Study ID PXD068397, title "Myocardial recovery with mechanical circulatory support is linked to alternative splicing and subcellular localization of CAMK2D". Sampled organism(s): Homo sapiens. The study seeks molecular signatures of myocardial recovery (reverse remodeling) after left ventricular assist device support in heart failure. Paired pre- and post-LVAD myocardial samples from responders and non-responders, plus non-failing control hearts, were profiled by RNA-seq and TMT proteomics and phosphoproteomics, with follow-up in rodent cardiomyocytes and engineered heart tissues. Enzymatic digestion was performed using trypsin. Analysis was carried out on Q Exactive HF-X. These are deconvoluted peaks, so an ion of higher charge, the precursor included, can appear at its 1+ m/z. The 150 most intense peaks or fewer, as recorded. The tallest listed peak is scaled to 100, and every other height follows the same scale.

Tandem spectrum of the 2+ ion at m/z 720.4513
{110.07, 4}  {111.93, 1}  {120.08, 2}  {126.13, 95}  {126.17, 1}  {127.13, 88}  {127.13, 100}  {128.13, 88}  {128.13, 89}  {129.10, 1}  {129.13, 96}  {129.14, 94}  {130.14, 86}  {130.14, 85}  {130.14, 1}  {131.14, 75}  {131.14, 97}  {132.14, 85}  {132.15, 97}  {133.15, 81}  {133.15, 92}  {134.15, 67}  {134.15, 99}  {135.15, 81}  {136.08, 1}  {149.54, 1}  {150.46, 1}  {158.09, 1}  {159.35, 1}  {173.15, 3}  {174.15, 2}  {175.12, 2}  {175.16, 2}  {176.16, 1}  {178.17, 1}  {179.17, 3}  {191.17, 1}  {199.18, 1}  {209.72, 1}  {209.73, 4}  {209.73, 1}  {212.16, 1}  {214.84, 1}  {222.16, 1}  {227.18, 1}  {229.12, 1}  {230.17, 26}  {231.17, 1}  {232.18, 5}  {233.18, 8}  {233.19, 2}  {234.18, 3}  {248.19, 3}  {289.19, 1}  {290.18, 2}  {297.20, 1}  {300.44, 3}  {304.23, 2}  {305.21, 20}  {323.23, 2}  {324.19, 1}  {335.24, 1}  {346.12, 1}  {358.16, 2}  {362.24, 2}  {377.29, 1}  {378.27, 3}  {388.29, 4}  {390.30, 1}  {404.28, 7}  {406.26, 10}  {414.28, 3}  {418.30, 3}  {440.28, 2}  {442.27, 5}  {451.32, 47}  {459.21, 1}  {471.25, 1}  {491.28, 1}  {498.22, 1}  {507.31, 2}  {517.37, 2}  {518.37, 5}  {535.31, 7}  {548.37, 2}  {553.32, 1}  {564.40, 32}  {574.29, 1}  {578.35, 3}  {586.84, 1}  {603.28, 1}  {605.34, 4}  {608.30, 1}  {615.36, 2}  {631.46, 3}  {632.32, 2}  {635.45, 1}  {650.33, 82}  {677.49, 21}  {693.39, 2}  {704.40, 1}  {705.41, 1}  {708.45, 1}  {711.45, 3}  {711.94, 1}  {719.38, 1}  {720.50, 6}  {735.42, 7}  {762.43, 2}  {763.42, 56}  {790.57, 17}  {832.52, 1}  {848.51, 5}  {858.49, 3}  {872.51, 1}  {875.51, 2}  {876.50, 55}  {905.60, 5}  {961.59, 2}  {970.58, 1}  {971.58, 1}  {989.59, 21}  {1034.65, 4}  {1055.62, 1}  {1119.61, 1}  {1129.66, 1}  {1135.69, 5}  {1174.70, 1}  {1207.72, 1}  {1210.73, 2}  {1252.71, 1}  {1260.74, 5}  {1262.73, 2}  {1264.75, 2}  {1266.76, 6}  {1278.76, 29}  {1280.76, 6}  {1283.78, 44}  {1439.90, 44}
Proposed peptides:
#1 [TMTpro]-TEDIIIK[TMTpro] (prob. 0.50)
#2 [TMTpro]-TEDILLK[TMTpro] (prob. 0.50)
What each peak is, taking the likeliest candidate:
126.13 → reporter ion
127.13 → reporter ion
127.13 → reporter ion
128.13 → reporter ion
128.13 → reporter ion
129.13 → reporter ion
129.14 → reporter ion
130.14 → reporter ion
130.14 → reporter ion
130.14 → reporter ion
131.14 → reporter ion
131.14 → reporter ion
132.14 → reporter ion
132.15 → reporter ion
133.15 → reporter ion
133.15 → reporter ion
134.15 → reporter ion
134.15 → reporter ion
135.15 → reporter ion
199.18 → int(II-CO)
227.18 → int(II)
229.12 → int(DI)
305.21 → whole tag
358.16 → int(EDI)
378.27 → a1+
406.26 → b1+
451.32 → y1+
471.25 → int(EDII)
507.31 → a2+
535.31 → b2+
564.40 → y2+
632.32 → b3-H2O+
650.33 → b3+
677.49 → y3+
711.45 → precursor-H2O++
711.94 → precursor-NH3++
735.42 → a4+
763.42 → b4+
790.57 → y4+
848.51 → a5+
858.49 → b5-H2O+
876.50 → b5+
905.60 → y5+
961.59 → a6+
971.58 → b6-H2O+
989.59 → b6+
1034.65 → y6+
1439.90 → precursor+